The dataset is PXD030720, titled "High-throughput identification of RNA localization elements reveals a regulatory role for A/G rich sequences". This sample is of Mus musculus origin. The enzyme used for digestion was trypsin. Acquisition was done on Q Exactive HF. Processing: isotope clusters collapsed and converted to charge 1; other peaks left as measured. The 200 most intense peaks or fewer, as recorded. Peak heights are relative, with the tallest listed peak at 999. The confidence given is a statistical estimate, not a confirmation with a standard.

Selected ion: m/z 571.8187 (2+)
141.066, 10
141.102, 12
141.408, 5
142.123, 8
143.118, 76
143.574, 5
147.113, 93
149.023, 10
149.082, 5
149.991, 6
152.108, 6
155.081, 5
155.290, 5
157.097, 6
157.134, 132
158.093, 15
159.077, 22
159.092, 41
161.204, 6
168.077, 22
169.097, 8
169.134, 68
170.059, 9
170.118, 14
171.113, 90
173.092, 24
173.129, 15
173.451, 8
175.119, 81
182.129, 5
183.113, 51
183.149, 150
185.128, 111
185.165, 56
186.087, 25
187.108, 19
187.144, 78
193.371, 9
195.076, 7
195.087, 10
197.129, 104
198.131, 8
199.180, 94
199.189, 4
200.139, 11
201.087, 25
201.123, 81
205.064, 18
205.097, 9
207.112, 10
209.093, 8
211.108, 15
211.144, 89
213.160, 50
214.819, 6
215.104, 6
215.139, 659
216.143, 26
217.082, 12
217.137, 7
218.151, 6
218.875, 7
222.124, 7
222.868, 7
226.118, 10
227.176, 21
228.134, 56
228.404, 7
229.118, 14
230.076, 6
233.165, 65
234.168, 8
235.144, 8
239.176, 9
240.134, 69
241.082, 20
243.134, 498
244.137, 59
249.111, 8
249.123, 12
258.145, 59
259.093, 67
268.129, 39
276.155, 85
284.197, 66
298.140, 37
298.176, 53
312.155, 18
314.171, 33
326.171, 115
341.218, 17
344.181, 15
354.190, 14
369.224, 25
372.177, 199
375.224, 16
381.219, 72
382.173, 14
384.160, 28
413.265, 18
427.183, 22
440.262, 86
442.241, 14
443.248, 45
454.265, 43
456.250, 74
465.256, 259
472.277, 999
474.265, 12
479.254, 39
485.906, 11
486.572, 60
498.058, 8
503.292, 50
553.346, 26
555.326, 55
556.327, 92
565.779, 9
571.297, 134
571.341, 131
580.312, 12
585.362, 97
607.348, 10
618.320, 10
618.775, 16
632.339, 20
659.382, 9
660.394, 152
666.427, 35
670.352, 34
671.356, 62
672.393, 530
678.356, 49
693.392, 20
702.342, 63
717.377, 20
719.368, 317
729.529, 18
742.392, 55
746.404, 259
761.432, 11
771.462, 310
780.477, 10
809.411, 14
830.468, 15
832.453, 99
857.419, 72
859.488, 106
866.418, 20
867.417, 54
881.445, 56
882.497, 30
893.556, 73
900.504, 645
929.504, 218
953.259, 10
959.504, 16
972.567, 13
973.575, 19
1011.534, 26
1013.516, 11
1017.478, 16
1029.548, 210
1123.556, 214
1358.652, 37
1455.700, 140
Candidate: IEEVSLPVEK 0.99
PTMs: none
Calculated monoisotopic mass: 1141.6231 Da
Error: -0.2 ppm
Share of listed intensity explained: 51%
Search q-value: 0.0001
Species: Mus musculus
Order not fixed by the main ion series: none
Assignments: 147.113 (y1), 169.097 (internal VS-H2O), 169.134 (internal PV-CO), 173.129 (internal SL-CO), 183.113 (internal SL-H2O), 183.149 (internal LP-CO), 187.108 (internal VS), 197.129 (internal PV), 198.131 (internal PV+i), 201.123 (internal SL), 211.108 (internal EV-H2O), 211.144 (internal LP), 215.139 (a2), 216.143 (a2+i), 229.118 (internal EV), 241.082 (internal EE-H2O), 243.134 (b2), 244.137 (b2+i), 258.145 (y2-H2O), 259.093 (internal EE), 276.155 (y2), 298.176 (internal SLP), 326.171 (internal PVE), 344.181 (a3), 372.177 (b3), 375.224 (y3), 442.241 (y8-NH3(2+)), 454.265 (y4-H2O), 472.277 (y4), 585.362 (y5), 671.356 (b6), 672.393 (y6), 771.462 (y7), 882.497 (y8-H2O), 900.504 (y8), 1011.534 (y9-H2O), 1029.548 (y9)